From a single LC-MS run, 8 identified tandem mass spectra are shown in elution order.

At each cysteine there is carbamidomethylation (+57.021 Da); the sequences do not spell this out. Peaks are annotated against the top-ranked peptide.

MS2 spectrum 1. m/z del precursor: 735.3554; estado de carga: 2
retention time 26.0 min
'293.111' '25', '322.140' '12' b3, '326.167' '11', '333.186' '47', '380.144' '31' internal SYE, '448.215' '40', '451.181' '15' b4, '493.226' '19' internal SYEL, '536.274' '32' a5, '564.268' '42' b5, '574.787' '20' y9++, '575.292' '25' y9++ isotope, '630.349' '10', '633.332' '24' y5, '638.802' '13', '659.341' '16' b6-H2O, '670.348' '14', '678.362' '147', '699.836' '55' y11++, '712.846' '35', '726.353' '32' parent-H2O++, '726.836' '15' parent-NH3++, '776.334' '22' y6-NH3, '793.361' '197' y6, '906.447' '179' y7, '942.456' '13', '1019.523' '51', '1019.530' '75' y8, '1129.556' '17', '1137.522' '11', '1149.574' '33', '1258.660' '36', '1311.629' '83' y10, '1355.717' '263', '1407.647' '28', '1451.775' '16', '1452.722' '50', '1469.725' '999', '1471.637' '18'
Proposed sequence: ASYELLCKDNTR 99%

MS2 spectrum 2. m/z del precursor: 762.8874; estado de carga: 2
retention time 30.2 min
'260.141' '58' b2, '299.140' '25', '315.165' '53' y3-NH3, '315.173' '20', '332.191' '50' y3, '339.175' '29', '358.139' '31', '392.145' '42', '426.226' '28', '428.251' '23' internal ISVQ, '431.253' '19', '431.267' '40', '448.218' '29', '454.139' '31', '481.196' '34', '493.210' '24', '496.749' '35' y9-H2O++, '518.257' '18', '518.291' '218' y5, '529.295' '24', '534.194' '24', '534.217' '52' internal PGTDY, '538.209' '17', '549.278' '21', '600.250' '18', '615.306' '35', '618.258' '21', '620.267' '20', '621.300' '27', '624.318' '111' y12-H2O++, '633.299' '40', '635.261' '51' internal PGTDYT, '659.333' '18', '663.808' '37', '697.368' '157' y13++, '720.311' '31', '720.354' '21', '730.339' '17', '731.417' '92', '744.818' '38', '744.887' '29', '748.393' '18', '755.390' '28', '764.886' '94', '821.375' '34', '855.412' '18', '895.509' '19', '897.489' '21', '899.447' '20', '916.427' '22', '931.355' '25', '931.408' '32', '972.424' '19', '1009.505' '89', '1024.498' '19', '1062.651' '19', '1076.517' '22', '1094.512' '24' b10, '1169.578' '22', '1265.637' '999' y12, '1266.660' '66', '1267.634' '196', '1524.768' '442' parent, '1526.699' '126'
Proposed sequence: MKPGTDYTISVQGK 90%

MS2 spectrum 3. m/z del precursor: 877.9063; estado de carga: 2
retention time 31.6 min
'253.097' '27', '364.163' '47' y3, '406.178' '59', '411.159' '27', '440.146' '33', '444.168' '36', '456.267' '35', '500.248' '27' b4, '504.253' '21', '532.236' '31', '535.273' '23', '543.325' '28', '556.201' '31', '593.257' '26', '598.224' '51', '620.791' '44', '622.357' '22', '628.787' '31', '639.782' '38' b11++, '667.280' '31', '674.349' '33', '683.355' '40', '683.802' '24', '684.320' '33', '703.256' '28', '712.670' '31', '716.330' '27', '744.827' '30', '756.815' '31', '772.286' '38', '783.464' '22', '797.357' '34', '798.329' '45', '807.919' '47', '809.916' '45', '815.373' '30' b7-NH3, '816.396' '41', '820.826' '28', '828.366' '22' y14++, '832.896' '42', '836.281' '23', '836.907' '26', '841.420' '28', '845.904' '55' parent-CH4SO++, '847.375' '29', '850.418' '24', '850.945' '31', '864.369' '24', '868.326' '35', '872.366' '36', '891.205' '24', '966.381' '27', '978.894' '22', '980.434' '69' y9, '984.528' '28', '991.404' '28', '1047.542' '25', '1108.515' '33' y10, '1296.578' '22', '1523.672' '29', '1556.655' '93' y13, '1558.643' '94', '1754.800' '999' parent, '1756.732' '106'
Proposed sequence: VVDWM(ox)KGQTCGLCGK 90%

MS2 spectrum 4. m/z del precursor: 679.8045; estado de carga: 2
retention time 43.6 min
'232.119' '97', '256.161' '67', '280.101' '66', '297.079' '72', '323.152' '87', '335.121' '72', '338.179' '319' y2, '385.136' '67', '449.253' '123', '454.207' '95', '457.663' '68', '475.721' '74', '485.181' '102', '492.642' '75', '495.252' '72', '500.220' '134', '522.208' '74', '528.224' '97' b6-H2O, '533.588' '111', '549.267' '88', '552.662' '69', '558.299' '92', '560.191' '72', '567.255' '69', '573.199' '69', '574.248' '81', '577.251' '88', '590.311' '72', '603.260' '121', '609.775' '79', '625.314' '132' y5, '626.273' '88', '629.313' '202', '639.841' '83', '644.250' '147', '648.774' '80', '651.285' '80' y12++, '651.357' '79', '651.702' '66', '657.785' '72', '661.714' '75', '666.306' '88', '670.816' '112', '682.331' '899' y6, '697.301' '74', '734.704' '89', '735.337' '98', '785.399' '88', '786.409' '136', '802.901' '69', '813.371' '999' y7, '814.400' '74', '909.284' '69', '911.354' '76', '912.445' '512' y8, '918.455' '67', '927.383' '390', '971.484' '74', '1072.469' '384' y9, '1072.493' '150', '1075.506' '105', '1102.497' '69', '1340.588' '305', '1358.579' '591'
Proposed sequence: GGATCVMGGMVYR 99%

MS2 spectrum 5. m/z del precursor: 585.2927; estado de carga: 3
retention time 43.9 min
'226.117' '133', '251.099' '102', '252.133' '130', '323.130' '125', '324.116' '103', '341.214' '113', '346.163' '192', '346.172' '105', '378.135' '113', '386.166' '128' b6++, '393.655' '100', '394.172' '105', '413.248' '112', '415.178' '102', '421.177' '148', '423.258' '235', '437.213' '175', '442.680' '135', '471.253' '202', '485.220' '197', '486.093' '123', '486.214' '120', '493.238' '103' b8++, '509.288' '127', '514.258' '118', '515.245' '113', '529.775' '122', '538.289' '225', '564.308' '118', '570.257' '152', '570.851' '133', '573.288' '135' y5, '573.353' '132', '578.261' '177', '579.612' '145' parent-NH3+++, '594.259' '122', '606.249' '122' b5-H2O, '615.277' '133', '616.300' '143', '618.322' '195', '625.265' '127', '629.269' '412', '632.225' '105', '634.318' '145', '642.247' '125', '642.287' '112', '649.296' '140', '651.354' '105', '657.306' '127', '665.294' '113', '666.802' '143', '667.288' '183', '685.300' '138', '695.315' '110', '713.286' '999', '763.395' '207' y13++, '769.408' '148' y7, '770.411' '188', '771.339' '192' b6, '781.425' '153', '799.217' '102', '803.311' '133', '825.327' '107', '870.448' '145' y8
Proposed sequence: VEEHEFITPVEEAPK 90%

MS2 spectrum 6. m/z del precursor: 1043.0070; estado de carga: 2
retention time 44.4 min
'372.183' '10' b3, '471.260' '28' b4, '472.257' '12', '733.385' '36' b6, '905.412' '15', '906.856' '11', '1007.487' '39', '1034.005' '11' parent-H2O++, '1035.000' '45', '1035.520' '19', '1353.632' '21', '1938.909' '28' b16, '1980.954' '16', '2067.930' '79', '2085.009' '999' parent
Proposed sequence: NKEVVYSCVVYHESMIK 90%

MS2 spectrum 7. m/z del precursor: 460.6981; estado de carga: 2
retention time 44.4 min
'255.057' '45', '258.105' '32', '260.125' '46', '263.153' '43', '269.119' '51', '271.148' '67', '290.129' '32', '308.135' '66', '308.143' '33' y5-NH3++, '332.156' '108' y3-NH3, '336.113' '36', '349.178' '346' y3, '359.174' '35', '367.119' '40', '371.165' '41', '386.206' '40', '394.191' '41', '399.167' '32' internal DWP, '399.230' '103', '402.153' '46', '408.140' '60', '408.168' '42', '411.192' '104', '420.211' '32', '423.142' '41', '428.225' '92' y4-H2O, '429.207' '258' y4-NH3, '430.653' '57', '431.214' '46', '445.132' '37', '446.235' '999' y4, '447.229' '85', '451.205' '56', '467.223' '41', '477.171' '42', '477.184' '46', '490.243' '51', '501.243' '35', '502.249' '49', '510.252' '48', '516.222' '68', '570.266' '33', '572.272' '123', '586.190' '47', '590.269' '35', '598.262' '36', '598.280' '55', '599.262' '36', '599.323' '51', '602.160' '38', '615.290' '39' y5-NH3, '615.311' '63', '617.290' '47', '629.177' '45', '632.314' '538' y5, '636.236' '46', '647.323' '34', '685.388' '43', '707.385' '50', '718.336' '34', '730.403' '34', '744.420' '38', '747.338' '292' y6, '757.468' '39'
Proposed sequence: (ac)-MDWPSSR 98%

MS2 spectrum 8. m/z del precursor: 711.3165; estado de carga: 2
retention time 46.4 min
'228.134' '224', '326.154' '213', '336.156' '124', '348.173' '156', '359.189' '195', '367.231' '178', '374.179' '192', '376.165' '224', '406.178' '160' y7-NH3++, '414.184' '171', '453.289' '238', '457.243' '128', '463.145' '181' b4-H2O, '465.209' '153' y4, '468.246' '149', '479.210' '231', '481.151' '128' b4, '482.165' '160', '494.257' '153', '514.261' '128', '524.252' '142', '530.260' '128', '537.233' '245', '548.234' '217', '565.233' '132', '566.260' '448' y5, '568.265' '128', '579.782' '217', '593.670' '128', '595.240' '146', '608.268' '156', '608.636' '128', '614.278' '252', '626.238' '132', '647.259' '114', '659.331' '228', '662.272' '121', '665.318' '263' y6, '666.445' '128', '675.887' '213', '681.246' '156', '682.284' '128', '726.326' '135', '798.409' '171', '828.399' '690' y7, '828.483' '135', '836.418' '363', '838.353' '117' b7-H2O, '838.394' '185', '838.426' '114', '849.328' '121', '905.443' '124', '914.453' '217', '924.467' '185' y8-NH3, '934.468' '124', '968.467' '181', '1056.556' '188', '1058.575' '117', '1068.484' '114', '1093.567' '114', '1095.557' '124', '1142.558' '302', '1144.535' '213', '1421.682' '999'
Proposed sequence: DYSDLYVTSACK 90%

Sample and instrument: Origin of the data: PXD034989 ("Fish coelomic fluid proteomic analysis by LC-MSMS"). Whole fluids stacked on NuPAGE gel and in-gel trypsin digested; HPLC fractions digested in solution. nanoLC on Aurora C18 column with 120 min (fluids) or 40 min (fractions) gradient, timsTOF Pro PASEF DDA. Digestion of the proteins employed trypsin. Recorded on timsTOF Pro.